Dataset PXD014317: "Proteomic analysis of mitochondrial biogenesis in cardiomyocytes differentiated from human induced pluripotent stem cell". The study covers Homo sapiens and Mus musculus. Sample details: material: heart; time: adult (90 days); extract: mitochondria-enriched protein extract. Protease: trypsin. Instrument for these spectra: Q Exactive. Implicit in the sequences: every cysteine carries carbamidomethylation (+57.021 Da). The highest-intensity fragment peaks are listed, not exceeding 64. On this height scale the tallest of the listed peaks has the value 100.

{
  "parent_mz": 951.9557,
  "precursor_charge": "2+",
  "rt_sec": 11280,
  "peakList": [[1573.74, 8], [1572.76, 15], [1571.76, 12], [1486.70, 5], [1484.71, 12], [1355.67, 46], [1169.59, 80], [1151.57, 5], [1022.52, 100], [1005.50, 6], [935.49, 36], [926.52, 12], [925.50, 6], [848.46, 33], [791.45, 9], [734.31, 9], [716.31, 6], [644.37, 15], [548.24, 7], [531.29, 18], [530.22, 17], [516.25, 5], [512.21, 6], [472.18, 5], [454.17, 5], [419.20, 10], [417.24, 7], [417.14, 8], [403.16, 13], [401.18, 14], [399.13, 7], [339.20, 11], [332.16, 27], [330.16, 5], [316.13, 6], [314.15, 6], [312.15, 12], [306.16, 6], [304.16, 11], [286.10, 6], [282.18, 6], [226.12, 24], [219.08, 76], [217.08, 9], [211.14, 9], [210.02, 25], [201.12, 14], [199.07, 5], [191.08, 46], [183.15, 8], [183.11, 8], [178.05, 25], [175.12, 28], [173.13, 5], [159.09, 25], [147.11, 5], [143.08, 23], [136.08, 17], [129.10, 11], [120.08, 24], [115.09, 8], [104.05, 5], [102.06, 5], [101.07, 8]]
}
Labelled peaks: 175.12 y1 +R | 304.16 y2 +E | 417.24 y3 +L | 531.29 y4 +N | 644.37 y5 +L | 791.45 y6 +F | 848.46 y7 +G | 935.49 y8 +S | 1022.52 y9 +S | 1169.59 y10 +F | 1355.67 y11 +W | 1484.71 y12 +E | 219.08 b2 +SM | 332.16 b3 +L | 419.20 b4 +S | 548.24 b5 +E | 734.31 b6 +W | 1005.50 y9-17 | 1151.57 y10-18 | 314.15 b3-18 | 401.18 b4-18 | 530.22 b5-18 | 716.31 b6-18 | 191.08 a2 | 173.13 int. LS-28 | 183.11 int. LS-18 | 199.07 int. SE-18 | 201.12 int. LS | 217.08 int. SE | 312.15 int. LSE-18 | 316.13 int. EW | 330.16 int. LSE | 403.16 int. SEW | 516.25 int. LSEW | 102.06 imm. E | 104.05 imm. M | 120.08 imm. F | 159.09 imm. W
Plausible peptides:
#1 SMLSEWFSSGFLNLER 99%
Error: -0.7 ppm
Matched intensity: 73%
Cleavages seen: 14 of 15
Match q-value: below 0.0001
Taxon: Mus musculus
Order not fixed by the main ion series: S1-M2